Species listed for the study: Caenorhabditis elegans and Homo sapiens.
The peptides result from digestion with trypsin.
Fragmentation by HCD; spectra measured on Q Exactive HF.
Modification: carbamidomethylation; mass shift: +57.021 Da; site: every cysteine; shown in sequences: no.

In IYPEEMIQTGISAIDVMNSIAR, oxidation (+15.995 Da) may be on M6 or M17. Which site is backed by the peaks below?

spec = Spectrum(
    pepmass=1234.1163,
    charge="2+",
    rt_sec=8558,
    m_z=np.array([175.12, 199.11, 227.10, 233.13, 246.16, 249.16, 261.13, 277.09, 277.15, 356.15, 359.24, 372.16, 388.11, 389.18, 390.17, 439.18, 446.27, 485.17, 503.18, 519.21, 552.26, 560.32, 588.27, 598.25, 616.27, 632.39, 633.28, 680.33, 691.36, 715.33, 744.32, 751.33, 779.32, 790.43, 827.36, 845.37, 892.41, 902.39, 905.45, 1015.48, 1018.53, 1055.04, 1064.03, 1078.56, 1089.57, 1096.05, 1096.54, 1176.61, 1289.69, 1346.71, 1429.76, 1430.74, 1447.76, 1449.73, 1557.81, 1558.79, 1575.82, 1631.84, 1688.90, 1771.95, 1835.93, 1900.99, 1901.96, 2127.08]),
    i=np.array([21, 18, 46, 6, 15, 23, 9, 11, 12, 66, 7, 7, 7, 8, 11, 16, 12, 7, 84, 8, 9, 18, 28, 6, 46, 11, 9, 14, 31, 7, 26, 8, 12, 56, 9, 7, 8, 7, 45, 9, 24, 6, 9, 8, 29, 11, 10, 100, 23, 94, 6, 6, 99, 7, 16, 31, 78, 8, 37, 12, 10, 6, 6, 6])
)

Modified at M6: IYPEEM[Oxidation]IQTGISAIDVMNSIAR. The site that agrees with y11 at 1176.61, y13 at 1346.71 and y14 at 1447.76 is M6 and not M17.

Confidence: 99%
Assignments: y11 (1176.61) | y14 (1447.76) | y13 (1346.71) | PEEM[Oxidation] internal (503.18) | y15 (1575.82) | PEE internal (356.15) | y7 (790.43) | PE internal (227.10) | PEEM[Oxidation]I internal (616.27) | y8 (905.45) | y16 (1688.90) | y15-17 (1558.79) | y6 (691.36) | y10 (1089.57) | PEEM[Oxidation]IQ internal (744.32) | y9 (1018.53) | a2 (249.16) | y12 (1289.69) | y1 (175.12) | PE-28 internal (199.11) | y5 (560.32) | y15-18 (1557.81) | y2 (246.16) | b6 (779.32) | y4 (446.27) | b2 (277.15) | EM[Oxidation] internal (277.09) | YPE internal (390.17) | y20^2 (1096.05) | y17 (1835.93) | YP internal (261.13) | M[Oxidation]IQ internal (389.18) | b7 (892.41) | YPEE internal (519.21) | b6-64 (715.33) | y3 (359.24) | YPE-18 internal (372.16) | YP-28 internal (233.13) | y20-64 (2127.08) | y18-64 (1900.99) | y14-17 (1430.74) | y14-18 (1429.76)